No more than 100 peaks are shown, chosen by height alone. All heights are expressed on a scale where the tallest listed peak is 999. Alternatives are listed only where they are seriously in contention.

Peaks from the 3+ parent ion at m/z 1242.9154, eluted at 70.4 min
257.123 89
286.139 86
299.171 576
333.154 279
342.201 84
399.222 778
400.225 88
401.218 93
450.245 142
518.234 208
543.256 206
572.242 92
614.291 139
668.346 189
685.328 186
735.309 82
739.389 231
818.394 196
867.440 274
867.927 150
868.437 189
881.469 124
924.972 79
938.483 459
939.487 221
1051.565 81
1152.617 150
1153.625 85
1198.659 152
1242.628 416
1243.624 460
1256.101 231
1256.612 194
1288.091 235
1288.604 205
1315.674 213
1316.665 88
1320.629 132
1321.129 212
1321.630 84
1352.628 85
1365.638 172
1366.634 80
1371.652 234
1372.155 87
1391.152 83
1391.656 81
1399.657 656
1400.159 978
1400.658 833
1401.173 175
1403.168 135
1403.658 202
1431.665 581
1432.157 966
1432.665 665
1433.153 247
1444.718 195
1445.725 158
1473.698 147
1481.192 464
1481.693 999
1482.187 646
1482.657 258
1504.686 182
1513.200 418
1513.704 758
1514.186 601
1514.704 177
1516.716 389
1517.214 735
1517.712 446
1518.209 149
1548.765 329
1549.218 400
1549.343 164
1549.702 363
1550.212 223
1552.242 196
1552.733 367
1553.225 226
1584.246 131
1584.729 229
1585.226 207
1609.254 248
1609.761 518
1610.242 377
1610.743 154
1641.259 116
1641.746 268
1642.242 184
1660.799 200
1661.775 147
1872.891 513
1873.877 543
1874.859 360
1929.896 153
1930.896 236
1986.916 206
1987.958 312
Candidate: INAFNAAYGTESC[Carbamidomethyl]VM[Oxidation]SFIVNRPSNEPGFYLE[Carbamidomethyl]R (doubtful)
Neutral mass: 3725.724 Da
Annotated peaks: 257.123 (internal NAA) | 299.171 (b3+) | 333.154 (internal NAF) | 543.256 (b5-NH3+) | 614.291 (b6-NH3+) | 685.328 (b7-NH3+) | 818.394 (y13++) | 867.927 (y14++) | 938.483 (y7+) | 939.487 (y7+ iso1) | 1256.101 (y21-CH4SO++) | 1256.612 (y21-CH4SO++ iso1) | 1288.091 (y21++) | 1320.629 (y22-CH4SO++) | 1321.129 (y22-CH4SO++ iso1) | 1321.630 (y22-CH4SO++ iso2) | 1352.628 (y22++) | 1365.638 (y11+) | 1366.634 (y11+ iso1) | 1399.657 (y24-CH4SO++) | 1400.159 (y24-CH4SO++ iso1) | 1400.658 (y24-CH4SO++ iso2) | 1403.168 (y23++) | 1403.658 (y23++ iso1) | 1431.665 (y24++) | 1432.157 (y24++ iso1) | 1432.665 (y24++ iso2) | 1481.192 (y25-CH4SO++) | 1481.693 (y25-CH4SO++ iso1) | 1482.187 (y25-CH4SO++ iso2) | 1504.686 (y25-NH3++) | 1513.200 (y25++) | 1513.704 (y25++ iso1) | 1584.246 (y27++) | 1609.254 (y28-CH4SO++) | 1609.761 (y28-CH4SO++ iso1) | 1641.259 (y28++)

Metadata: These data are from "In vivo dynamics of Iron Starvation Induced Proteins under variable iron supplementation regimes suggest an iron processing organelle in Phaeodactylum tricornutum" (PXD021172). Organism of origin: Phaeodactylum tricornutum. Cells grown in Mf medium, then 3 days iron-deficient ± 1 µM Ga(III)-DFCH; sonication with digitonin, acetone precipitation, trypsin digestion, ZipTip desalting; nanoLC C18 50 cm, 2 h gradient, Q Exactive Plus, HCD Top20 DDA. Experimental condition: material: cells. Proteolysis was carried out with trypsin. MS used: Q Exactive Plus.